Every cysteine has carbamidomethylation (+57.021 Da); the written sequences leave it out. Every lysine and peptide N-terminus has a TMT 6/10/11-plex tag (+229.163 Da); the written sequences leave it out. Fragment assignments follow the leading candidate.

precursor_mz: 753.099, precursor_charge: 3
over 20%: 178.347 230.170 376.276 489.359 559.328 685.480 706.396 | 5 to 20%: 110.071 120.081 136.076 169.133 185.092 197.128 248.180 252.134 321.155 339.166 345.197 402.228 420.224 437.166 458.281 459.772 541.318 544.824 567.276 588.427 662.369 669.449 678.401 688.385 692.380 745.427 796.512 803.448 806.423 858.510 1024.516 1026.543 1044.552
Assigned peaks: 376.276 [y1 +K], 489.359 [y2 +L], 588.427 [y3 +V], 685.480 [y4 +P], 345.197 [b1 +D], 458.281 [b2 +I], 559.328 [b3 +T], 706.396 [b4 +F], 803.448 [b5 +P], 1044.552 [b8 +PGS], 796.512 [y5-NH3], 541.318 [b3-H2O], 688.385 [b4-H2O], 1026.543 [b8-H2O], 678.401 [a4], 169.133 [int(PV-CO)], 197.128 [int(PV)], 252.134 [int(PPG)], 339.166 [int(PPGS)], 567.276 [int(PPGSVE)], 120.081 [imm(F)], 230.170 [tag ion]
Sequences that fit:
1) DITFPPGSVEATQPVLK, probability 0.99
Modifications: only the fixed ones
Formula: C98[13C]8H171N21[15N]2O30
Theoretical neutral mass: 2256.2771 Da
Backbone bonds with an ion: 10 of 16
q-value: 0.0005
Measured neutral mass: 2256.275 Da
Residues the ladder does not order: P6-S8, V9-Q13

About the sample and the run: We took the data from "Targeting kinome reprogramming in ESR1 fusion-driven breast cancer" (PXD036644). Species listed for the study: Homo sapiens and Mus musculus. Sample conditions: material: patient-derived xenograft tumor; clinical group: ER-positive breast cancer; fraction: 04. Proteins were subjected to digestion with trypsin. MS2 spectra: HCD, acquired on LTQ Orbitrap.